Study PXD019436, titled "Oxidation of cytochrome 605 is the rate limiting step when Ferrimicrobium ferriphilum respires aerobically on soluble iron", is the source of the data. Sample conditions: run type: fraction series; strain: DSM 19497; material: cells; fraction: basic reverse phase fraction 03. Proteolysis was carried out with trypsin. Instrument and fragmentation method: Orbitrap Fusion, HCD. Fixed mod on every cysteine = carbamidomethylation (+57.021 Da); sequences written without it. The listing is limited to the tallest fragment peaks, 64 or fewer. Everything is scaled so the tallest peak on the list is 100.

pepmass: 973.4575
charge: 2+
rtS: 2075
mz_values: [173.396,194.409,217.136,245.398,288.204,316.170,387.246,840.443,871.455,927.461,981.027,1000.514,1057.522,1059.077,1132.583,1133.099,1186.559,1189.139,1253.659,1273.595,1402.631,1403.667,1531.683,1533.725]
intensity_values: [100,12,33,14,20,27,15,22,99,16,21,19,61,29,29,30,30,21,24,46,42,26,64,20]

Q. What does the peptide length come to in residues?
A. Residues: 17.

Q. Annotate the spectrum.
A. y7+ = 871.455, y13+ = 1531.683, y9+ = 1057.522, y11+ = 1273.595, y12+ = 1402.631, a2+ = 217.136, y10+ = 1186.559, b3+ = 316.170, y2+ = 288.204

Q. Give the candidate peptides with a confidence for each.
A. MIAVEESEGEPEQ(deam)IDLR
Confidence: 90%
Lower-ranked matches: none close

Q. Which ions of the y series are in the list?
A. y2, y7, y9, y10, y11, y12 and y13.

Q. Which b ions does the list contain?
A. b3.